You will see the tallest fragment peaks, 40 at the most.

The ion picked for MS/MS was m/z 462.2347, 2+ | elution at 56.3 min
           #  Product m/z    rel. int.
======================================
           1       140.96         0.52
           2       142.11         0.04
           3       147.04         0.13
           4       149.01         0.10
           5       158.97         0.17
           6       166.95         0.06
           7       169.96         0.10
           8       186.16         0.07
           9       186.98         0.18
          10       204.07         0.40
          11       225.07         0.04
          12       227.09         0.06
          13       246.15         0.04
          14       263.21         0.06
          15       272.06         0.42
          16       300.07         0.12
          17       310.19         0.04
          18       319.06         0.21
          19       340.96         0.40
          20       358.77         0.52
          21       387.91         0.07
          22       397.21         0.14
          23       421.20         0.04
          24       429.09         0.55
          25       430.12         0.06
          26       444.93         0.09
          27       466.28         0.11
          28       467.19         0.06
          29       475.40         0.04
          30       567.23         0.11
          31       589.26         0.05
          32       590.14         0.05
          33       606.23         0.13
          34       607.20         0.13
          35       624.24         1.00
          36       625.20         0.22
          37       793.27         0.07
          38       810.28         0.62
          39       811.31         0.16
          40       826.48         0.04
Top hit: IWGTFDGK [99%]
Elemental formula: C44H62N10O12; Bonds covered: 7 of 7; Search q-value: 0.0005; Protein: Aspartate-semialdehyde dehydrogenase (asd, D6GSA1); Neutral mass: 922.455 Da; Residues whose order the peaks leave open: none
Peak labels:
147.04	y1
158.97	imm W
186.16	y2-18
186.98	y2-17
204.07	y2
272.06	a2
300.07	b2
319.06	y3
466.28	y4
567.23	y5
606.23	y6-18
607.20	y6-17
624.24	y6
625.20	y6 iso1
793.27	y7-17
810.28	y7
811.31	y7 iso1

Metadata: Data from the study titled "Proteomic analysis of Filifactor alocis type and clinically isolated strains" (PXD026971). The sample analysed here came from Filifactor alocis. Peptides were produced with trypsin as the protease. Fragmentation was carried out by HCD, with Orbitrap Fusion as the instrument. Fragments were measured at unit resolution, so match them within 0.5 m/z.